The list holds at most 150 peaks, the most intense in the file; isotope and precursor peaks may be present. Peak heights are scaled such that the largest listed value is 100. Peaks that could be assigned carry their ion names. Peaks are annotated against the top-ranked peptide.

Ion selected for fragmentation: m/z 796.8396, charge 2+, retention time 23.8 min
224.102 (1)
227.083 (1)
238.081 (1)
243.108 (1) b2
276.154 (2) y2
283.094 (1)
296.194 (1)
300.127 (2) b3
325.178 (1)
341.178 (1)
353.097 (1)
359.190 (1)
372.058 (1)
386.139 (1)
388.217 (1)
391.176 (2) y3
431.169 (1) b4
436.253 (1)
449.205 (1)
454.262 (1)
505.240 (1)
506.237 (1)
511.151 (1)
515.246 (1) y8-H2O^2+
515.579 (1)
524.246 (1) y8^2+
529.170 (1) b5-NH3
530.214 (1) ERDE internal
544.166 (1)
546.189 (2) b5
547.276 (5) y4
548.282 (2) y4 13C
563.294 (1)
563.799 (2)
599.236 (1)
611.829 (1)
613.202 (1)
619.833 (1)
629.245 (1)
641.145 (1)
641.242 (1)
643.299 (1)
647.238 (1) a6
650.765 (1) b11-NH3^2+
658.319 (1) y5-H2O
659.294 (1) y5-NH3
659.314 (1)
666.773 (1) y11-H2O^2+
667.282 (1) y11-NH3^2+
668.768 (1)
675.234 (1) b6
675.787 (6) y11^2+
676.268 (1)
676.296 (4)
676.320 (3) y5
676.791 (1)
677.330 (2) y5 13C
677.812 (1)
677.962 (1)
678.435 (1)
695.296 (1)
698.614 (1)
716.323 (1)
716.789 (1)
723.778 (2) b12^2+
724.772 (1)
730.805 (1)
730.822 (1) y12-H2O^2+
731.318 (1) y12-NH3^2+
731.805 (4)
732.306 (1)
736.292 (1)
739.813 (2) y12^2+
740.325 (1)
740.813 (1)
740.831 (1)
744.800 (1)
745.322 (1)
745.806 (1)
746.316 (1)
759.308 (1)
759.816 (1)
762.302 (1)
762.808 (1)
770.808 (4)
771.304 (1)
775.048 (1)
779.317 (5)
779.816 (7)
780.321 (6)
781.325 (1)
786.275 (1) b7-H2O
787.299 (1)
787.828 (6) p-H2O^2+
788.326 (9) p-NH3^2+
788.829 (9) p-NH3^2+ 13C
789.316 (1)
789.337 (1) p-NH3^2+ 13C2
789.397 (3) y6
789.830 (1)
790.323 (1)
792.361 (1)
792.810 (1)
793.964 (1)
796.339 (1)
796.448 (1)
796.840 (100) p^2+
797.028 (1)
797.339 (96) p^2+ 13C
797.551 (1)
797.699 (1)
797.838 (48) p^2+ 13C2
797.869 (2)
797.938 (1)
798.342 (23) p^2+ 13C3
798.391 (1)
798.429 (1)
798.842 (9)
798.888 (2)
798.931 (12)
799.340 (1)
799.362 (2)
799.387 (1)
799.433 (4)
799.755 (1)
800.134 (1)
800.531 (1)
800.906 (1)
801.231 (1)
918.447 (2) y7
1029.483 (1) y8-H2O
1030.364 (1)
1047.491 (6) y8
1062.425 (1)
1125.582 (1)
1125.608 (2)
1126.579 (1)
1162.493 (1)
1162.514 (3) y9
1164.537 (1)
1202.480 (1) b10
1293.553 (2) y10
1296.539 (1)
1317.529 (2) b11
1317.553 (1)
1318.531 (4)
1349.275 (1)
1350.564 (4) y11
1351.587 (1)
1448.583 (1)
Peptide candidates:
1. NQGMDEELERDEK 99%
PTMs: none
Formula: C62H101N19O28S
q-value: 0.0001
Measured neutral mass: 1591.665 Da

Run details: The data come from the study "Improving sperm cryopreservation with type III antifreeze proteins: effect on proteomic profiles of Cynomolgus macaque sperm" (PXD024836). Conditions of this sample: organism: Macaca fascicularis; material: sperm. Protein digestion was performed with trypsin. Spectrometer: timsTOF Pro.